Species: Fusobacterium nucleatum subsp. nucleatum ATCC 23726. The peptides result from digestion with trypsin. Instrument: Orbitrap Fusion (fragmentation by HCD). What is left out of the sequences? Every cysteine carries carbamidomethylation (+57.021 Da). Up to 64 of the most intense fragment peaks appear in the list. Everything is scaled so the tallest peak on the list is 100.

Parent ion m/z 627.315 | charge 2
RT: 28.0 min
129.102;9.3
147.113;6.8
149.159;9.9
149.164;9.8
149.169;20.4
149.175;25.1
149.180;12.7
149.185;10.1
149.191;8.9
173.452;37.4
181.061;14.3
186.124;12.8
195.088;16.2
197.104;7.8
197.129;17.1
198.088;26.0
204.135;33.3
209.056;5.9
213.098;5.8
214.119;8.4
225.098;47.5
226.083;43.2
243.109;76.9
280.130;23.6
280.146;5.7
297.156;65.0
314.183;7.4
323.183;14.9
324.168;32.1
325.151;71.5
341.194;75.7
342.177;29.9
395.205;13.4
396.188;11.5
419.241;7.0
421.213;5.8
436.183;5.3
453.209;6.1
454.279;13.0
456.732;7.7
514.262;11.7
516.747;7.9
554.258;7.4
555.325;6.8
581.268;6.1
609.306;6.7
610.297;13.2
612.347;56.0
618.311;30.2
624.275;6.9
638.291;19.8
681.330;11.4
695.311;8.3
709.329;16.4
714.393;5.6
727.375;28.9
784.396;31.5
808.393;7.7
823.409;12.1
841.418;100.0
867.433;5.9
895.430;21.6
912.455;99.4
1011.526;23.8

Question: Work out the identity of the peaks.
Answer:
mz,ion
841.42,y9
912.46,y10
243.11,b2
341.19,y3
325.15,b3-NH3
612.35,y6
225.10,b2-H2O
226.08,b2-NH3
204.14,y2
324.17,b3-H2O
784.40,y8
618.31,prec-H2O^2
342.18,b3
727.38,y7
1011.53,y11
895.43,b10-H2O
195.09,int HG
323.18,y3-H2O
395.21,b4-H2O
454.28,y4
186.12,y2-H2O
823.41,y9-H2O
396.19,b4-NH3
129.10,y1-H2O
214.12,int NV
516.75,b11-H2O^2
456.73,y10^2
314.18,a3
554.26,b12^2
624.28,b7-H2O
555.33,y5
147.11,y1
453.21,b5-NH3
421.21,y9^2

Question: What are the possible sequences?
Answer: QNVAGGN[+0.9840]GTLHGK - very high

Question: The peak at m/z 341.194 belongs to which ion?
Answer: The signal at m/z 341.194 is annotated y3: the last 3 residues (HGK), charge 1+.

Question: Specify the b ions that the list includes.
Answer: b2, b3 and b12.

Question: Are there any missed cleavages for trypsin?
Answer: Missed sites: 0.

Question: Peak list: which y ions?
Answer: y1, y2, y3, y4, y5, y6, y7, y8, y9, y10 and y11.